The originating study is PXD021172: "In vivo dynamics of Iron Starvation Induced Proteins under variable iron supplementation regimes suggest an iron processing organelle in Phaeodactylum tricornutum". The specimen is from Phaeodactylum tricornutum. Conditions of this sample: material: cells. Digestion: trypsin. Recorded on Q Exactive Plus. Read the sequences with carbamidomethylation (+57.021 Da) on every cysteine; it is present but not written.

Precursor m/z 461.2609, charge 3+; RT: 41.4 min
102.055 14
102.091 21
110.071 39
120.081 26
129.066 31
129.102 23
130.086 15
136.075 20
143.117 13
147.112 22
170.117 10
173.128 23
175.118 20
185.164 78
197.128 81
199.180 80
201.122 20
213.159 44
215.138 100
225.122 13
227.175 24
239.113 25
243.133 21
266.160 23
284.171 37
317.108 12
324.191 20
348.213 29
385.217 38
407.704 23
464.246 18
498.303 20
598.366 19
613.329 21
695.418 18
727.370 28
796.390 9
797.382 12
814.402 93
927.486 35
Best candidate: EIVLLSNDITHK
Assignment confidence: 0.99
Elemental formula: C61H104N16O20
Calculated mass: 1380.7613 Da
Precursor error: -0.3 ppm
Explained intensity: 76%
From protein: Biotin carboxylase (ACC2, B7GEB5)
Organism: Phaeodactylum tricornutum
Order not shown by the fragments: E1-I2, V3-L4
Fragment assignments: 102.055 a1 | 110.071 immonium H | 129.102 y1-H2O | 130.086 y1-NH3 | 147.112 y1 | 173.128 int(LS-CO) | 185.164 int(IV-CO) | 199.180 int(LL-CO) | 201.122 int(LS) | 213.159 int(IV) | 215.138 a2 | 225.122 b2-H2O | 227.175 int(LL) | 239.113 int(TH) | 243.133 b2 | 266.160 y2-H2O | 284.171 y2 | 317.108 int(SND) | 324.191 b3-H2O | 385.217 y3 | 407.704 y7^2 | 464.246 y8^2 | 498.303 y4 | 613.329 y5 | 727.370 y6 | 796.390 y7-H2O | 797.382 y7-NH3 | 814.402 y7 | 927.486 y8